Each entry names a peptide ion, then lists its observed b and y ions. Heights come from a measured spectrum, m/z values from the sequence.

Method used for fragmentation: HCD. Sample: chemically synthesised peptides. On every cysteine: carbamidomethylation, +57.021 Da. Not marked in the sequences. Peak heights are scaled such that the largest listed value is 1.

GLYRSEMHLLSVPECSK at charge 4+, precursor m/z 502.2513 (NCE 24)
974.451;0.009 = b8
837.392;0.016 = b7
706.352;0.013 = b6
693.864;0.052 = b12++
644.329;0.703 = b11++
620.271;0.638 = y5
612.631;0.060 = y15+++
600.813;0.247 = b10++
544.271;0.208 = b9++
523.218;0.104 = y4
495.262;0.011 = b13+++
490.277;0.031 = b4
487.729;0.099 = b8++
429.889;0.033 = b11+++
394.175;0.063 = y3
310.639;1.000 = y5++
234.145;0.020 = y2
171.113;0.069 = b2
147.113;0.046 = y1

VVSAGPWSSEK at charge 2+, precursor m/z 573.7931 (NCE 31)
1047.510;0.073 = y10
948.442;1.000 = y9
861.410;0.167 = y8
790.373;0.259 = y7
733.352;0.153 = y6
450.219;0.077 = y4
414.235;0.022 = b5
395.690;0.065 = y7++
367.179;0.039 = y6++
363.187;0.026 = y3
286.176;0.043 = b3
199.144;0.347 = b2
147.113;0.124 = y1

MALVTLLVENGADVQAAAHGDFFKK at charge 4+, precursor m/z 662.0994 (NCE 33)
1433.717;0.061 = y13
1318.690;0.071 = y12
1219.622;0.163 = y11
1116.076;0.051 = y21++
1091.563;0.302 = y10
1020.526;0.258 = y9
1009.010;0.088 = y19++
952.469;0.329 = y18++
949.489;0.223 = y8
902.934;0.710 = y17++
878.452;0.321 = y7
841.522;0.103 = b8
838.413;1.000 = y16++
781.392;0.786 = y15++
752.881;0.290 = y14++
742.453;0.518 = b7
741.393;0.289 = y6
717.362;0.688 = y13++
684.372;0.052 = y5
659.849;0.341 = y12++
635.315;0.063 = y18+++
629.369;0.703 = b6
610.315;0.272 = y11++
602.292;0.141 = y17+++
569.345;0.210 = y4
546.285;0.193 = y10++
516.285;0.228 = b5
510.767;0.054 = y9++
439.730;0.033 = y7++
422.276;0.086 = y3
415.237;0.169 = b4
317.168;0.059 = y8+++
316.169;0.427 = b3
275.208;0.153 = y2
203.085;0.414 = b2
147.113;0.176 = y1

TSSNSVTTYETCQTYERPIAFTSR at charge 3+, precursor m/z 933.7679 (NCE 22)
1306.108;0.067 = y22++
1262.592;0.059 = y21++
1205.571;0.173 = y20++
1162.055;0.228 = y19++
1112.521;1.000 = y18++
1061.997;0.358 = y17++
1011.473;0.326 = y16++
929.941;0.244 = y15++
865.420;0.220 = y14++
814.896;0.043 = y13++
576.262;0.122 = b6
390.162;0.054 = b4
189.087;0.052 = b2

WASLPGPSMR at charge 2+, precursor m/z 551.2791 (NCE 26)
915.472;0.081 = y9
844.435;0.338 = y8
757.403;0.071 = y7
644.318;1.000 = y6
612.314;0.003 = b6
555.293;0.005 = b5
547.266;0.042 = y5
490.244;0.013 = y4
458.240;0.048 = b4
458.239;0.048 = y9++
422.721;0.001 = y8++
379.205;0.017 = y7++
345.156;0.200 = b3
322.663;0.075 = y6++
306.159;0.001 = y2
258.124;0.217 = b2
175.119;0.007 = y1

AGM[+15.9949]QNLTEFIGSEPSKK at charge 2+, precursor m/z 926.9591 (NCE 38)
1335.715;0.053 = y12
1222.631;0.165 = y11
1121.584;0.065 = y10
992.541;0.133 = y9
845.473;0.132 = y8
732.389;0.343 = y7
675.367;0.079 = y6
631.287;0.044 = b6
588.335;0.057 = y5
518.203;0.038 = b5
459.293;1.000 = y4
404.160;0.101 = b4
362.240;0.119 = y3
276.101;0.309 = b3
275.208;0.177 = y2
147.113;0.106 = y1
129.066;0.032 = b2

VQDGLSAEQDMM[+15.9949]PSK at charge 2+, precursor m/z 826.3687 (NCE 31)
1424.603;0.525 = y13
1309.576;0.249 = y12
1252.555;0.057 = y11
1139.471;1.000 = y10
1052.439;0.537 = y9
981.402;0.393 = y8
852.359;0.247 = y7
776.835;0.046 = y14++
724.300;0.237 = y6
609.273;0.217 = y5
513.267;0.057 = b5
478.233;0.249 = y4
400.183;0.185 = b4
343.161;0.245 = b3
331.198;0.802 = y3
234.145;0.072 = y2
228.134;0.617 = b2
147.113;0.066 = y1

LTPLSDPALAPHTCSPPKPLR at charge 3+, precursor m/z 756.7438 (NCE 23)
1289.678;0.041 = y11
1027.546;0.755 = y19++
979.020;0.144 = y18++
922.478;0.675 = y17++
878.962;0.233 = y16++
821.448;1.000 = y15++
794.488;0.015 = y7
772.922;0.044 = y14++
737.403;0.040 = y13++
724.388;0.030 = b7
707.456;0.025 = y6
680.861;0.099 = y12++
645.343;0.147 = y11++
627.335;0.034 = b6
528.287;0.013 = y9++
512.308;0.020 = b5
425.276;0.032 = b4
385.256;0.018 = y3
354.232;0.019 = y6++
312.192;0.028 = b3
215.139;0.284 = b2
175.119;0.052 = y1

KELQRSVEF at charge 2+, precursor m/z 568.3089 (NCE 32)
1007.516;1.000 = y8
970.532;0.132 = b8
878.473;0.960 = y7
841.489;0.182 = b7
765.389;0.242 = y6
742.421;0.052 = b6
655.389;0.042 = b5
637.330;0.139 = y5
499.287;0.010 = b4
485.769;0.483 = b8++
421.248;0.138 = b7++
371.714;0.036 = b6++
371.229;0.064 = b3
295.129;0.054 = y2
258.145;0.066 = b2
166.086;0.207 = y1

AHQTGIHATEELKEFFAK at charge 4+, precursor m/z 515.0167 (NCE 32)
1312.678;0.020 = y11
1241.641;0.029 = y10
1175.544;0.033 = b11
1140.594;0.039 = y9
1011.551;0.029 = y8
917.459;0.030 = b9
882.508;0.079 = y7
860.949;0.037 = y15++
816.411;0.041 = b8
810.425;0.082 = y14++
773.386;0.027 = b14++
769.424;0.243 = y6
745.374;0.062 = b7
725.372;0.165 = y12++
708.865;0.031 = b13++
662.674;0.034 = y17+++
656.843;0.286 = y11++
644.818;0.124 = b12++
641.329;0.538 = y5
637.651;0.023 = b17+++
621.324;0.118 = y10++
616.988;0.070 = y16+++
613.972;0.025 = b16+++
608.315;0.271 = b6
588.276;0.435 = b11++
574.302;0.173 = y15+++
564.950;0.072 = b15+++
540.619;0.032 = y14+++
523.754;0.145 = b10++
515.927;0.063 = b14+++
512.287;0.241 = y4
495.231;0.147 = b5
483.917;0.250 = y12+++
459.233;0.090 = b9++
441.758;0.273 = y7++
438.210;0.030 = b4
408.709;0.095 = b8++
385.216;0.140 = y6++
373.191;0.252 = b7++
365.218;0.122 = y3
337.162;0.150 = b3
218.150;0.235 = y2
209.103;1.000 = b2
183.113;0.017 = y3++
147.113;0.341 = y1

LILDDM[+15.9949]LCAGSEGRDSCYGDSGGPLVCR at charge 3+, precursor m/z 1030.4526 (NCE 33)
1432.091;0.190 = y26++
1427.604;0.170 = y13
1375.549;0.239 = y25++
1318.036;0.152 = y24++
1260.522;0.110 = y23++
1187.005;0.316 = y22++
1180.542;0.152 = y11
1130.462;0.979 = y21++
1050.447;0.709 = y20++
1017.478;0.271 = y10
1014.929;0.765 = y19++
986.418;0.224 = y18++
960.457;0.119 = y9
942.902;0.078 = y17++
878.380;0.450 = y16++
845.430;1.000 = y8
830.433;0.061 = b7
758.398;0.156 = y7
717.349;0.109 = b6
701.376;0.085 = y6
644.355;0.117 = y5
455.286;0.067 = b4
434.218;0.082 = y3
340.259;0.060 = b3
335.150;0.155 = y2
227.175;0.770 = b2
175.119;0.282 = y1